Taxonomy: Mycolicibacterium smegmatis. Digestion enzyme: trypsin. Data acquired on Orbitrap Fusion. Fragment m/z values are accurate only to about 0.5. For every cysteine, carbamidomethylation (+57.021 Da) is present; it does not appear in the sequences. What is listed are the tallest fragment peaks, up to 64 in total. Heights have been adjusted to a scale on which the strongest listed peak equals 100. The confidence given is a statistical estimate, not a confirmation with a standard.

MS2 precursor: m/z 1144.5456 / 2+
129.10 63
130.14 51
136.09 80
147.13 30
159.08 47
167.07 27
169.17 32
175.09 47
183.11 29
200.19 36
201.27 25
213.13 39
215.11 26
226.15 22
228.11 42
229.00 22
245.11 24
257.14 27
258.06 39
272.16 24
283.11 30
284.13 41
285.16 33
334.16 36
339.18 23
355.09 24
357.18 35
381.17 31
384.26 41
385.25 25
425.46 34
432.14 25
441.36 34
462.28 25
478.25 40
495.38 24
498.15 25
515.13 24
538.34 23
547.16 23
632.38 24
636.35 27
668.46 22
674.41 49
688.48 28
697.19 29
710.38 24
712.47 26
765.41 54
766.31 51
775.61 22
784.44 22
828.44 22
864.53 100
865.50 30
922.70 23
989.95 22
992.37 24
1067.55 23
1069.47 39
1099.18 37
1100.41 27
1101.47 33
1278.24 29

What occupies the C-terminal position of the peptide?
The residue is arginine (R).

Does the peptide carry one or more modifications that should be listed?
Negative.

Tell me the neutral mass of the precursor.
A neutral mass of 2287.077 Da follows from (m/z − 1.00728) × 2.

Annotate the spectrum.
175.09	y1
272.16	y2
432.14	y3
547.16	y4
710.38	y5
1069.47	y8
228.11	b2
384.26	b4
200.19	a2
257.14	a3
136.09	immonium Y

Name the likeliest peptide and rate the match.
VQGVVFGQQYLMLDYDCPR, probability 99%